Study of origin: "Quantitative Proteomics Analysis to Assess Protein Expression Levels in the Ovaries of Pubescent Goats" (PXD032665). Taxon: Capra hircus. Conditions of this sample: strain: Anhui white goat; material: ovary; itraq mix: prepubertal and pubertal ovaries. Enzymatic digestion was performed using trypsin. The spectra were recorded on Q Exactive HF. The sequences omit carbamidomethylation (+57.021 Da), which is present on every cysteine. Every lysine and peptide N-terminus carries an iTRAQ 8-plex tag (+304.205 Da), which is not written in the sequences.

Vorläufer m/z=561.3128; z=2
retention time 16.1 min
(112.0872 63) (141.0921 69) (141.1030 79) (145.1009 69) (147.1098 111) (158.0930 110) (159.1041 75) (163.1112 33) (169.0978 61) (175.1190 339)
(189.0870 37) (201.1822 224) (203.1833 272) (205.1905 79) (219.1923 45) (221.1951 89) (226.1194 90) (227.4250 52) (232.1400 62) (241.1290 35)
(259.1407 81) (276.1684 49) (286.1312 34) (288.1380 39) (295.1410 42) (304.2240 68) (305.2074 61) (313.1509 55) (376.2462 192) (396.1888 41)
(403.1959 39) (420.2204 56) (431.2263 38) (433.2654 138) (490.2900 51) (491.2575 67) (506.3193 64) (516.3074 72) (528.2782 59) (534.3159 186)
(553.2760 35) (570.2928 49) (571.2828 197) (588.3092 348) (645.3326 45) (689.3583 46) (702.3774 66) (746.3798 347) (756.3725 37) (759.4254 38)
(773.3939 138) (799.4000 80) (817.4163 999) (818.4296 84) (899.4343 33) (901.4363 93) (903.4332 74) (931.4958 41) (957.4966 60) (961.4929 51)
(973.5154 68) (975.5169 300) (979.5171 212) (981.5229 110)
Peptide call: AGTPAGSTR (prob. 99%)
Molecular formula: C39[13C]7H80N15[15N]O16; Calculated mass: 1120.6143 Da; Error: -2.9 ppm; Matched intensity: 38%; Residues whose order the peaks leave open: none
Peaks accounted for: 175.12 y1; 276.17 y2; 420.22 y4; 491.26 y5; 588.31 y6; 689.36 y7; 746.38 y8; 376.25 b1; 433.27 b2; 534.32 b3; 759.43 b6; 158.09 y1-17; 259.14 y2-17; 403.20 y4-17; 570.29 y6-18; 571.28 y6-17; 516.31 b3-18; 506.32 a3; 226.12 PAG internal; 313.15 PAGS internal; 112.09 immonium R-17